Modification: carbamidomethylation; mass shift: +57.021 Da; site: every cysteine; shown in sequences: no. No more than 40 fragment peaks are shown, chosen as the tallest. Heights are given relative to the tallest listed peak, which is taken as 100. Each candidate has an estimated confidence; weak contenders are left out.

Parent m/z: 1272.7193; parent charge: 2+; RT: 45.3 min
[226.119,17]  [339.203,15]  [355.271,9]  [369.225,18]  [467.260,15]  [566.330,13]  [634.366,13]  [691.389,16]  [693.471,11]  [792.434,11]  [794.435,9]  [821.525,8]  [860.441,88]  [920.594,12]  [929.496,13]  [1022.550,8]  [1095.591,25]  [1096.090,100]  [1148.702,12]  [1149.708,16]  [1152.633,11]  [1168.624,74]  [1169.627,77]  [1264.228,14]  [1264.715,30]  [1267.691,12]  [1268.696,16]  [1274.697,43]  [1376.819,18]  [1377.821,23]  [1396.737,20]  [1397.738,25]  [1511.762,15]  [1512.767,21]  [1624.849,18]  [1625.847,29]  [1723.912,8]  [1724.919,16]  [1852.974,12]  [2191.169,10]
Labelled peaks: 1169.627 is y12+ M+1 | 1168.624 is y12+ | 1625.847 is y16+ M+1 | 1397.738 is y14+ M+1 | 1095.591 is y21++ | 1377.821 is b12+ M+1 | 1512.767 is y15+ M+1 | 1396.737 is y14+ | 369.225 is y3+ | 1376.819 is b12+ | 1624.849 is y16+ | 1149.708 is b10+ M+1 | 691.389 is y7+ | 1724.919 is y17+ M+1 | 1268.696 is y13+ M+1 | 467.260 is int PQLQ | 1511.762 is y15+ | 339.203 is int IPQ | 566.330 is int PQLQV | 634.366 is y6+ | 929.496 is y9+ | 1267.691 is y13+ | 920.594 is b8+ | 1148.702 is b10+ | 792.434 is y8+ | 693.471 is b6+ | 355.271 is b3+ | 1723.912 is y17+ | 821.525 is b7+
Rank 1: KLIPQLQVLDEVPAAHTGPPAPPR (confidence 0.99)
Mods: none
Calculated mass: 2543.4224 Da
Error: +0.7 ppm
Explained intensity: 63%
Backbone bonds with an ion: 13 of 23
Protein: Leucine-rich repeat-containing protein 56 (LRRC56, Q8IYG6)
Organism: Homo sapiens
Observed mass: 2543.424 Da
Stretches of unproven order: K1-I3, P4-L6, P13-A15, P19-A21, P22-R24

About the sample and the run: Organism of origin: Homo sapiens. Proteins were subjected to digestion with trypsin. Peptides were fragmented with HCD.